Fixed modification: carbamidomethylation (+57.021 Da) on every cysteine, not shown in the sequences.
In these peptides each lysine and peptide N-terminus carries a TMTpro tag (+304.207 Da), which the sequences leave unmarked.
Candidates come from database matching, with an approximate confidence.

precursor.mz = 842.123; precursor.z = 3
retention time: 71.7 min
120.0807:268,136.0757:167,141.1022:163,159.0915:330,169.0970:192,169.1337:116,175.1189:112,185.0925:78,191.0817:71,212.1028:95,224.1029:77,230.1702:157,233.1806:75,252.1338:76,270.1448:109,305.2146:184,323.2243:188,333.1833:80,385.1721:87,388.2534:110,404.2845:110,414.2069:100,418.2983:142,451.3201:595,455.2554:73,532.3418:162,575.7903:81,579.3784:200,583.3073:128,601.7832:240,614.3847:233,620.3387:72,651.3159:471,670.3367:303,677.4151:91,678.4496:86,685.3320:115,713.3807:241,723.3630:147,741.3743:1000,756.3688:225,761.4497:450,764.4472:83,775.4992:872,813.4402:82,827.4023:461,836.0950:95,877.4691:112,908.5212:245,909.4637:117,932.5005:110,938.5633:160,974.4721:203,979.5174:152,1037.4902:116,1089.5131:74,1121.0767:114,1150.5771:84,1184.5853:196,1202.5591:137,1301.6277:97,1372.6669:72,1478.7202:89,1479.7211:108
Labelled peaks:
451.3201 → y1 +K
579.3784 → y2 +Q
678.4496 → y3 +V
775.4992 → y4 +P
388.2534 → y4^2
938.5633 → y5 +Y
685.3320 → b3 +GYC
756.3688 → b4 +A
827.4023 → b5 +A
974.4721 → b6 +F
1202.5591 → b8 +NN
1301.6277 → b9 +V
1372.6669 → b10 +A
120.0807 → F immonium
136.0757 → Y immonium
305.2146 → whole tag
First choice: GYCAAFNNVAITYPVQK
P(correct): 99%
Chemical formula: C103[13C]14H180N24[15N]4O31S
Intensity explained: 34%
Bonds covered: 12 of 16
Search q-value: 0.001
From protein: Mitochondrial nicotinamide adenine dinucleotide transporter SLC25A51 (Slc25a51, Q5HZI9)
Residues: 37-53
Protein's organism: Mus musculus
Precursor neutral mass: 2523.347 Da
Cleavage: one end was not made by the enzyme

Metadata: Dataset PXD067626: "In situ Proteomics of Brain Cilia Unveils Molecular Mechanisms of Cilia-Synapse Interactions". The specimen is from Mus musculus. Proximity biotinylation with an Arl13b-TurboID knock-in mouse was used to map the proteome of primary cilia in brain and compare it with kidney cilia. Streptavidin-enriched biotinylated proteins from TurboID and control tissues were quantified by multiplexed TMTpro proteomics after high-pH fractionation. Experimental condition: extract: streptavidin-enriched biotinylated proteins; fraction: fraction 10. The proteins had been digested by trypsin. The spectra were recorded with HCD fragmentation.